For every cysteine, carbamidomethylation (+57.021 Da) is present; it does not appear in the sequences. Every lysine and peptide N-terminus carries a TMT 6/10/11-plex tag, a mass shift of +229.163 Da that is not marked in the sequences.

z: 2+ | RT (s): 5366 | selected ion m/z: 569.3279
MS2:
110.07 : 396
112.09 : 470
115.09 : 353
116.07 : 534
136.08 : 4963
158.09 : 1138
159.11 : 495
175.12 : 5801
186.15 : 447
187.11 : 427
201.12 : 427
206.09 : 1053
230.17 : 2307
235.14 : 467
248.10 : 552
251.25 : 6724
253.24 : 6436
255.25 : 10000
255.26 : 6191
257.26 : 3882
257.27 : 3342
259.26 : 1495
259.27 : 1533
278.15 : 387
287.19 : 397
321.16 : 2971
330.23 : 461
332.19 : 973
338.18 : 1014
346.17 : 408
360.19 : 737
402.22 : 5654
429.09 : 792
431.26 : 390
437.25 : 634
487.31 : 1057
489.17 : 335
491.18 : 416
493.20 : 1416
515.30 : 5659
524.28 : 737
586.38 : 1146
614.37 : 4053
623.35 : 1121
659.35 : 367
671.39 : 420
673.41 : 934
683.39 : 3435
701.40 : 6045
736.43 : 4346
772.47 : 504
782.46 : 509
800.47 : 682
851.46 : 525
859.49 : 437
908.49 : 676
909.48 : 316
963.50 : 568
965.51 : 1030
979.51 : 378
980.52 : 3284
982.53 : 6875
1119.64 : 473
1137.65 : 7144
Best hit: GDIVSVYR
Probability: 0.99
Formula: C48[13C]4H85N12[15N]O15
Monoisotopic mass: 1136.6393 Da
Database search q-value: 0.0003
Neutral mass: 1136.641 Da
Fragment ions:
112.09 → R-NH3 immonium
136.08 → Y immonium
158.09 → y1-NH3
175.12 → y1
230.17 → whole tag
287.19 → b1
321.16 → y2-NH3
338.18 → y2
402.22 → b2
437.25 → y3
487.31 → a3
515.30 → b3
524.28 → y4
586.38 → a4
614.37 → b4
623.35 → y5
673.41 → a5
683.39 → b5-H2O
701.40 → b5
736.43 → y6
772.47 → a6
782.46 → b6-H2O
800.47 → b6
851.46 → y7
1137.65 → precursor

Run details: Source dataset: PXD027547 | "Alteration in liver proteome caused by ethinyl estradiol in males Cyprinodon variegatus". The sample is from Cyprinodon variegatus. Liver proteins extracted in urea/thiourea/CHAPS by sonication, acetone precipitated, trypsin digested, TMT10-plex labelled, pooled, high-pH reversed-phase fractionated into 8 fractions; nanoLC (EASY-nLC) ESI-MS/MS on LTQ Orbitrap Elite. enzyme=trypsin. The experiment used LTQ Orbitrap Elite as its mass spectrometer.